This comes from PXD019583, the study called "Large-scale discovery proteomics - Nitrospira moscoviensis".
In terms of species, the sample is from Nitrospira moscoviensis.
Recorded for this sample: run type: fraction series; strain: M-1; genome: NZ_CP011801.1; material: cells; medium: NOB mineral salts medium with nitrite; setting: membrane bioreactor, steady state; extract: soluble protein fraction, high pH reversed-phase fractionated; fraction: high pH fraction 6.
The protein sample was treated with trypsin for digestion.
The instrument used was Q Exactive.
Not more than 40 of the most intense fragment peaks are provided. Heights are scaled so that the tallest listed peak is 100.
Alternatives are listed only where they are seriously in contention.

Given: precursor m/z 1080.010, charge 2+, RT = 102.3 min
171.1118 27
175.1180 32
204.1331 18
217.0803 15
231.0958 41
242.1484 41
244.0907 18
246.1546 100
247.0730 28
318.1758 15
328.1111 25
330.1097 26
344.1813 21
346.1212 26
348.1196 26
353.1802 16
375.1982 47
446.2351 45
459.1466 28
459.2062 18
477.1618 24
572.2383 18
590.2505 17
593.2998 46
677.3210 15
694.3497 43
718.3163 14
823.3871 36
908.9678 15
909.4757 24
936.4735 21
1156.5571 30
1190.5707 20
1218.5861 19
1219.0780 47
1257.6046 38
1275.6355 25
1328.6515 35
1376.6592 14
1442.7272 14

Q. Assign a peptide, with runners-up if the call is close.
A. MDTELQLATGYIETFAGNGK
Conf.: 99%
Competing matches: none

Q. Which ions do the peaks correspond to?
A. [(204.1331, "y2"), (217.0803, "DT internal"), (231.0958, "TE internal"), (242.1484, "LQ internal"), (247.0730, "b2"), (318.1758, "y3"), (328.1111, "DTE-18 internal"), (330.1097, "b3-18"), (344.1813, "TEL internal"), (346.1212, "DTE internal"), (348.1196, "b3"), (375.1982, "y4"), (446.2351, "y5"), (459.1466, "b4-18"), (459.2062, "DTEL internal"), (477.1618, "b4"), (572.2383, "b5-18"), (590.2505, "b5"), (593.2998, "y6"), (677.3210, "y7-17"), (694.3497, "y7"), (823.3871, "y8"), (936.4735, "y9"), (1156.5571, "y11"), (1257.6046, "y12"), (1328.6515, "y13")]